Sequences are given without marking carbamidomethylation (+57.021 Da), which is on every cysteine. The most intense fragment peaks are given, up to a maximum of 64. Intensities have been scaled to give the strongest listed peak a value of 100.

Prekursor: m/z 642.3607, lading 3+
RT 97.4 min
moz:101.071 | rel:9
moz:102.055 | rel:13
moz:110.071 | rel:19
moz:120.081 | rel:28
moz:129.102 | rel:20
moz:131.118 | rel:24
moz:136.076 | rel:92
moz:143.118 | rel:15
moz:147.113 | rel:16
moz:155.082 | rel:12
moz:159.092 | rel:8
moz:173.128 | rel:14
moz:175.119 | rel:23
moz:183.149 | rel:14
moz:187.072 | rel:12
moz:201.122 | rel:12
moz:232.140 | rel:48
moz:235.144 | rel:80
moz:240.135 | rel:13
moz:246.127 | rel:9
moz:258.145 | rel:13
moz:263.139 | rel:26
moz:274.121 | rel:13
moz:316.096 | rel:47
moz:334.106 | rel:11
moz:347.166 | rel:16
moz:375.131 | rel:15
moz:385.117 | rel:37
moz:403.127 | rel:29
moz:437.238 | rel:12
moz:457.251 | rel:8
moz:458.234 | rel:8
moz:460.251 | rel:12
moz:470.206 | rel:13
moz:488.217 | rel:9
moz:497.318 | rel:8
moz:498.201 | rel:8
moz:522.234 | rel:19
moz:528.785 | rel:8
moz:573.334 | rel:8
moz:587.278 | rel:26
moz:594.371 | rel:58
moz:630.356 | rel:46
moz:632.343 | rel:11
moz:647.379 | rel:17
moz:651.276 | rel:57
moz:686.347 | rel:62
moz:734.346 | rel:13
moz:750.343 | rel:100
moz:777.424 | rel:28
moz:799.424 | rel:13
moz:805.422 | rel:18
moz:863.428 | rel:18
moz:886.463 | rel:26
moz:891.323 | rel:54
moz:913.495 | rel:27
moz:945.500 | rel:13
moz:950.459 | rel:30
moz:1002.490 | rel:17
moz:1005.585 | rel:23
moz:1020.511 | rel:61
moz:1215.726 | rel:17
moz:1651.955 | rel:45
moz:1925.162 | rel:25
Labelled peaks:
147.113: y_1
497.318: y_4
594.371: y_5
1005.585: y_10
1215.726: y_12
1651.955: y_16
274.121: b_2
129.102: y_1-H2O
246.127: a_2
102.055: E immonium
Candidate peptides: {"LCPPELPIPGSGLPPPRK": "90%"}
PTMs: only the fixed ones
Molecular formula: C88H145N23O23S
Mass error: -0.1 ppm
Share of listed intensity explained: 14%
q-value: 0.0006
Order taken from the database: L1-C2, P3-L6, P7-I8, P9-L13, P15-R17
Looks chimeric with: YVENFGLIDGR (2+), giving y_1 175.119, y_2 232.140, b_2 263.139, y_3 347.166, y_4 460.251, y_5 573.334, y_6 630.356, y_7 777.424, y_9 1020.511

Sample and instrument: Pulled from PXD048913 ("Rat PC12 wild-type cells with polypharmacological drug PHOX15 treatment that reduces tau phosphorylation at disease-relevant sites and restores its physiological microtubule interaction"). The origin of the sample is Rattus norvegicus. The enzyme used for digestion was trypsin. Acquisition instrument: Q Exactive.